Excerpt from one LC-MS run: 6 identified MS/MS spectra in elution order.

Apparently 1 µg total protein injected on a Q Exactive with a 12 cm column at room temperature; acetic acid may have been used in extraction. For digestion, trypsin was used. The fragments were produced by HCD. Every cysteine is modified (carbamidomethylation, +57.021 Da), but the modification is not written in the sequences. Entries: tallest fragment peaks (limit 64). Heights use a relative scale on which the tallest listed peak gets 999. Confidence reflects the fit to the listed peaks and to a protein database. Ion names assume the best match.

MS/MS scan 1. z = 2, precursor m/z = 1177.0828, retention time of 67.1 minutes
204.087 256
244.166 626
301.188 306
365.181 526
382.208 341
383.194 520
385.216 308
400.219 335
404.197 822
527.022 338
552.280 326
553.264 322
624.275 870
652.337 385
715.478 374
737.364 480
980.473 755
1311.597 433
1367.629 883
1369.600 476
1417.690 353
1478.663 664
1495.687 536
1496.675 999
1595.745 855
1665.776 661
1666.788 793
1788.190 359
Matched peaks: 244.166 (y2+) | 301.188 (a3+) | 382.208 (b4-H2O+) | 383.194 (b4-NH3+) | 400.219 (b4+) | 404.197 (y3+) | 624.275 (y5+) | 737.364 (y6+) | 980.473 (y8+) | 1367.629 (y12+) | 1478.663 (y13-NH3+) | 1495.687 (y13+) | 1665.776 (y15+) | 1666.788 (y15+ M+1)
Plausible peptides: {"QLSASTVAVQGSGWGWLGYCPK as its M+1 isotope": "probable"}
Explained intensity: 58%

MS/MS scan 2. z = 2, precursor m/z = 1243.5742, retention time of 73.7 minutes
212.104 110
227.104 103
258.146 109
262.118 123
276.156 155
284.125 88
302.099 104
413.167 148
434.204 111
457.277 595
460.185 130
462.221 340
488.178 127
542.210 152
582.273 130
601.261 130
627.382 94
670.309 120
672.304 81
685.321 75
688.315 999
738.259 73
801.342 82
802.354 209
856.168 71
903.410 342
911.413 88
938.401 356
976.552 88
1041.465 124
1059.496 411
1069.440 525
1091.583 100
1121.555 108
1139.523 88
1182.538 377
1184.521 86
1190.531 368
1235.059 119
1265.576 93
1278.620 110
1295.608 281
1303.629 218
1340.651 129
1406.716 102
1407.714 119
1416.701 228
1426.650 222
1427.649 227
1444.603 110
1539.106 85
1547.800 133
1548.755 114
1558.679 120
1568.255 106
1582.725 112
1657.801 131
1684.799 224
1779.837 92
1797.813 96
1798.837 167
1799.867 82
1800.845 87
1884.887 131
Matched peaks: 212.104 (int NP) | 227.104 (int PE) | 258.146 (y2-H2O+) | 276.156 (y2+) | 284.125 (int PEG) | 302.099 (b3+) | 413.167 (int PEGE) | 460.185 (a4+) | 462.221 (y4+) | 488.178 (b4+) | 542.210 (int PEGEE) | 601.261 (b5+) | 670.309 (y6-H2O+) | 672.304 (b6+) | 688.315 (y6+) | 801.342 (b7+) | 802.354 (y7+) | 903.410 (y8+) | 938.401 (b8+) | 1059.496 (y10+) | 1069.440 (b9+) | 1182.538 (b10+) | 1190.531 (y11+) | 1295.608 (b11+) | 1303.629 (y12+) | 1416.701 (y13+) | 1426.650 (b12+) | 1427.649 (b12+ M+1) | 1582.725 (b14+) | 1684.799 (y15+) | 1779.837 (b16-H2O+) | 1797.813 (b16+) | 1884.887 (y17+)
Plausible peptides: {"DEGWLAEHMLIMGVTNPEGEEK as its M+1 isotope": "secure"}
Explained intensity: 66%

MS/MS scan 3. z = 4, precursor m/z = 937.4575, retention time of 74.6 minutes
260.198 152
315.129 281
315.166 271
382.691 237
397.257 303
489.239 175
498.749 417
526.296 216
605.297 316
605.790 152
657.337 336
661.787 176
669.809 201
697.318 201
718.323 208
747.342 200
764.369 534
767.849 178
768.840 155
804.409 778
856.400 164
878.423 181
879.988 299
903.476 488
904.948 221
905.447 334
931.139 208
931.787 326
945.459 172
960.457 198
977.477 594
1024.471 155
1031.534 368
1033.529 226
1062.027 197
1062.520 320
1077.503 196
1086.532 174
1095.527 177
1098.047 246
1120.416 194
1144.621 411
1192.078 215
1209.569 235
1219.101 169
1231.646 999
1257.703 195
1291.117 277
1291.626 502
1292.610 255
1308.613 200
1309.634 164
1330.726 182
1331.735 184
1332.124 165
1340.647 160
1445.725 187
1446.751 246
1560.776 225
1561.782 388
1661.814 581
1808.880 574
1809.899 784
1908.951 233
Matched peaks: 260.198 (y2+) | 315.129 (int ANE) | 315.166 (int GSAV) | 397.257 (y3+) | 489.239 (b9++) | 526.296 (y4+) | 657.337 (y5+) | 767.849 (b14-NH3++) | 804.409 (y6+) | 903.476 (y7+) | 904.948 (y15++) | 905.447 (y15++ M+1) | 945.459 (y16-H2O++) | 960.457 (b9-NH3+) | 977.477 (b9+) | 1031.534 (y8+) | 1033.529 (y18++) | 1062.027 (y19++) | 1062.520 (y19++ M+1) | 1144.621 (y9+) | 1219.101 (y22++) | 1231.646 (y10+) | 1291.626 (b12-NH3+) | 1308.613 (b12+) | 1330.726 (y11+) | 1331.735 (y11+ M+1) | 1445.725 (y12+) | 1560.776 (y13+) | 1561.782 (y13+ M+1) | 1661.814 (y14+) | 1808.880 (y15+)
Plausible peptides: {"VNPSLTHNNPYANEAGSAVFTDDVSLQVFMEHLK as its M+2 isotope": "probable"}
Explained intensity: 56%

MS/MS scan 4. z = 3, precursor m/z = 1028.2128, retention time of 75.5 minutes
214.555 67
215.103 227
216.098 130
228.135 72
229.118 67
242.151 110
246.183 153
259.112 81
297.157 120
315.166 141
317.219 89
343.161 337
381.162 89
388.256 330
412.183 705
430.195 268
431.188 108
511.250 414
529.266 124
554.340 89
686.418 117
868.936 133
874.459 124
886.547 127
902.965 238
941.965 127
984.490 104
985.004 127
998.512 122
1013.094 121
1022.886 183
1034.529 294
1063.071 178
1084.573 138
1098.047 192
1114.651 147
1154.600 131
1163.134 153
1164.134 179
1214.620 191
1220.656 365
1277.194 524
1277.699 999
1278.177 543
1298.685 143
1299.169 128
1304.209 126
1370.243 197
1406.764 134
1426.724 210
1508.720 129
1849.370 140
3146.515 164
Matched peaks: 215.103 (b2+) | 216.098 (int QS) | 228.135 (int VQ) | 229.118 (int LD) | 242.151 (int LQ) | 246.183 (y2+) | 315.166 (a3+) | 317.219 (y3+) | 343.161 (b3+) | 388.256 (y4+) | 412.183 (b4-H2O+) | 430.195 (b4+) | 511.250 (b5-H2O+) | 529.266 (b5+) | 686.418 (y7+) | 886.547 (y9+) | 902.965 (b16++) | 984.490 (b17++) | 1063.071 (y19++) | 1114.651 (y11+) | 1154.600 (y21-NH3++) | 1163.134 (y21++) | 1214.620 (b11+) | 1220.656 (y22++) | 1277.194 (y23++) | 1277.699 (y12+) | 1370.243 (y25++) | 1426.724 (b13+)
Plausible peptides: {"DVQSVLDTVTRPDHLQYVESLQAVAAVK as its M+1 isotope": "secure"}
Explained intensity: 64%

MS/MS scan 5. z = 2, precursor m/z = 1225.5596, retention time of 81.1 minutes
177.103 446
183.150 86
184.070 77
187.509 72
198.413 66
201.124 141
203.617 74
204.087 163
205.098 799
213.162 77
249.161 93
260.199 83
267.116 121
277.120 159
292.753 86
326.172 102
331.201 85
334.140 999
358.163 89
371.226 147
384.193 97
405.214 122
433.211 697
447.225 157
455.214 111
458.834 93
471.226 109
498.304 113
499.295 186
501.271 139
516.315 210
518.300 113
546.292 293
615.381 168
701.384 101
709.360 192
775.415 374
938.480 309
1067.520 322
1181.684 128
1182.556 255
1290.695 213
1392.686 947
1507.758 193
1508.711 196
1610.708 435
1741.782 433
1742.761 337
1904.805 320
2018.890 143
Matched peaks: 260.199 (y2+) | 277.120 (b2+) | 326.172 (int DPI) | 358.163 (int IDE) | 371.226 (y3-NH3+) | 455.214 (int PIDE) | 498.304 (y4-H2O+) | 499.295 (y4-NH3+) | 516.315 (y4+) | 615.381 (y5+) | 775.415 (y6+) | 938.480 (y7+) | 1067.520 (y8+) | 1182.556 (y9+) | 1392.686 (y11+)
Plausible peptides: {"FEVLYMCDPIDEYCVQQLK": "secure"}
Error: +1.7 ppm | Explained intensity: 31%

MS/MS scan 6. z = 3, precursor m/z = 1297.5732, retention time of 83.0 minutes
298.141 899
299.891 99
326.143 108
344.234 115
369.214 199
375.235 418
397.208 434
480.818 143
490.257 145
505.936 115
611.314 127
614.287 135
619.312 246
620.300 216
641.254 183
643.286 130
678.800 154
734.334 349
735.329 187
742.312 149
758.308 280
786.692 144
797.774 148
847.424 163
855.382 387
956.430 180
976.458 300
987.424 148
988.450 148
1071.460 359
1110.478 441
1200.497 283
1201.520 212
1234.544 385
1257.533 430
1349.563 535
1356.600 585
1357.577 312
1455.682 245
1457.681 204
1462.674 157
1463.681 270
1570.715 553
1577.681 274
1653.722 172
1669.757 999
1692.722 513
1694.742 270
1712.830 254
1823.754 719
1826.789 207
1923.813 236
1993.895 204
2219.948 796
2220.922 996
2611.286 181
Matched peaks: 298.141 (int PEA) | 326.143 (b3+) | 375.235 (y3+) | 397.208 (int VPEA) | 490.257 (y4+) | 619.312 (y5+) | 641.254 (b6+) | 678.800 (b13++) | 734.334 (y6+) | 742.312 (b7+) | 847.424 (y7+) | 855.382 (b8+) | 956.430 (b9+) | 976.458 (y8+) | 1071.460 (b10+) | 1110.478 (y19++) | 1200.497 (b11+) | 1234.544 (y10+) | 1257.533 (b12+) | 1349.563 (y11+) | 1356.600 (b13+) | 1455.682 (b14+) | 1462.674 (y12+) | 1463.681 (y12+ M+1) | 1570.715 (b15+) | 1577.681 (y13+) | 1669.757 (b16+) | 1692.722 (y14+) | 1823.754 (y15+) | 2219.948 (y19+)
Plausible peptides: {"SHTAEDTLTDEGVVDVPEAVMDDIDEEELDEDISR as its M+2 isotope": "secure"}
Explained intensity: 68%